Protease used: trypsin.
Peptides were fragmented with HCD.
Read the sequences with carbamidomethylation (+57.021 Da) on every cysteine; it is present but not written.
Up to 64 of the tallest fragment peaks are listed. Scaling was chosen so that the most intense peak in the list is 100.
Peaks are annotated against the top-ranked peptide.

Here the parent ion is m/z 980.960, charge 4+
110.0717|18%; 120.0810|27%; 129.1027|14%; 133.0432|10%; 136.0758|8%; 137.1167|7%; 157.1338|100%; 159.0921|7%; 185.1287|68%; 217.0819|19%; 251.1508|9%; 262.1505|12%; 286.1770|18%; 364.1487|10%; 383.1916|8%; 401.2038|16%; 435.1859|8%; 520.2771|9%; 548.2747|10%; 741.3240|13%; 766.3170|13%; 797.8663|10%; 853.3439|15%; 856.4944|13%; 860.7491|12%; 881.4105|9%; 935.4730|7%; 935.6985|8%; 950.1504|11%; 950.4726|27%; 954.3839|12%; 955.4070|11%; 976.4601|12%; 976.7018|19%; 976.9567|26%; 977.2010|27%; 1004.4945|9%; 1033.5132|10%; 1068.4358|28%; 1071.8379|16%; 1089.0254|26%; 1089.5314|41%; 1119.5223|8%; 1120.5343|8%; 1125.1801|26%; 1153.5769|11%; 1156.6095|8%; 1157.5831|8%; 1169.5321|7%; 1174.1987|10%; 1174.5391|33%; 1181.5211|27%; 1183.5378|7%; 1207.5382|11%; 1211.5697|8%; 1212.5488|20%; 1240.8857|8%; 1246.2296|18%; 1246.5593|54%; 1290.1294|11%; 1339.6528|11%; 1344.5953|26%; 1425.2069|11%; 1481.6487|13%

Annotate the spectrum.
y2 262.1505, y7 766.3170, y8 853.3439, y9 954.3839, y10 1068.4358, y11 1181.5211, y12 1344.5953, y13 1481.6487, y13^2 741.3240, y14^2 797.8663, y19^2 1089.0254, y22^2 1290.1294, y23^2 1339.6528, y25^3 950.1504, y26^3 1004.4945, y27^3 1033.5132, y28^3 1071.8379, y29^3 1125.1801, y30^3 1174.1987, y31^3 1212.5488, y32^3 1246.2296, b2 185.1287, b3 286.1770, b4 401.2038, b5 548.2747, b4-H2O 383.1916, b21-H2O^2 1211.5697, a2 157.1338, a5 520.2771, precursor-H2O^4 976.4601, precursor-NH3^4 976.7018, internal-TD 217.0819, internal-LH 251.1508, internal-TDF 364.1487, H immonium 110.0717, F immonium 120.0810, C(cam) immonium 133.0432, Y immonium 136.0758, W immonium 159.0921, precursor-NH3^4+i 976.9567, precursor-NH3^4+2i 977.2010, y19^2+i 1089.5314, y30^3+i 1174.5391, y32^3+i 1246.5593

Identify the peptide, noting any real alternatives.
ALTDFCDSYGLVCNKPTVWVLHYLNTSGASCESR - firm, 99%

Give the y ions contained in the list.
y2, y7, y8, y9, y10, y11, y12, y13, y14, y19, y22, y23, y25, y26, y27, y28, y29, y30, y31 and y32.